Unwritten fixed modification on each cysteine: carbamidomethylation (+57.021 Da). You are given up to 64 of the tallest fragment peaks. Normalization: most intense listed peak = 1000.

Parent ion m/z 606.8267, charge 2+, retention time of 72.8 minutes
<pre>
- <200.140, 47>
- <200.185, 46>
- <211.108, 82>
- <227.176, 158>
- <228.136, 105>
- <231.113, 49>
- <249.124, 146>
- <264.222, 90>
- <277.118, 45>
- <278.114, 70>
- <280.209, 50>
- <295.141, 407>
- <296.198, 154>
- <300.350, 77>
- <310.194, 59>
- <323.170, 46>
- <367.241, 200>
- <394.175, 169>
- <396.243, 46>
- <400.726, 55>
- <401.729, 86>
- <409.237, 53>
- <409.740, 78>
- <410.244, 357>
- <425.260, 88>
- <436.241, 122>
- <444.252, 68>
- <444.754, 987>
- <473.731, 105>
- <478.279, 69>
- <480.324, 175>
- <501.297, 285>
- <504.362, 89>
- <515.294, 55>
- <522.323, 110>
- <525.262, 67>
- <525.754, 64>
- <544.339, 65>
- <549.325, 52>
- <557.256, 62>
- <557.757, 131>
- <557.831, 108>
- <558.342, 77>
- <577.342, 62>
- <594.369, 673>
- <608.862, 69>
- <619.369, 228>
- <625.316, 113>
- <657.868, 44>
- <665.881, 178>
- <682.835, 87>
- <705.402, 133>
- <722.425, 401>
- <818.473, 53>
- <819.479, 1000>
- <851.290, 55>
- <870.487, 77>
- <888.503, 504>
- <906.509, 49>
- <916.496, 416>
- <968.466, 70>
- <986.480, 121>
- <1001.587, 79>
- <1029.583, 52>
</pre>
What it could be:
1) LIS[Phospho]PQNLSVR[Label:13C(6)], 99%
Modified residues: phosphorylation on S3 and a heavy SILAC label on R10
Elemental formula: C43[13C]6H88N15O18P
Theoretical neutral mass: 1211.6371 Da
Precursor error: +1.5 ppm
Share of listed intensity explained: 59%
Bond coverage: 7 of 9
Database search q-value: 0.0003
Source protein: Probable helicase senataxin (SETX, Q7Z333)
Location: 1328-1337
Taxon: Homo sapiens
Residues whose order the peaks leave open: V9-R10
Peak labels: {"280.209": "y2", "367.241": "y3", "480.324": "y4", "594.369": "y5", "722.425": "y6", "819.479": "y7", "410.244": "y7 2+", "986.480": "y8", "227.176": "b2", "394.175": "b3", "577.342": "y5-NH3", "705.402": "y6-NH3", "401.729": "y7-NH3 2+", "888.503": "y8-H3PO4", "968.466": "y8-H2O", "444.754": "y8-H3PO4 2+", "1001.587": "y9-H3PO4", "501.297": "y9-H3PO4 2+", "296.198": "b3-H3PO4", "200.140": "NL-CO internal", "228.136": "NL internal"}

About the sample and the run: The material is from Homo sapiens. Recorded for this sample: strain: Jurkat (CD22BBz CAR clone) co-incubated with NALM6; material: cells; time: 15 min co-incubation; extract: phosphopeptides (TiO2 and Fe-NTA enrichment); fraction: high pH fraction 11. Proteins were proteolysed with trypsin. Recorded with HCD fragmentation (instrument: Q Exactive HF-X).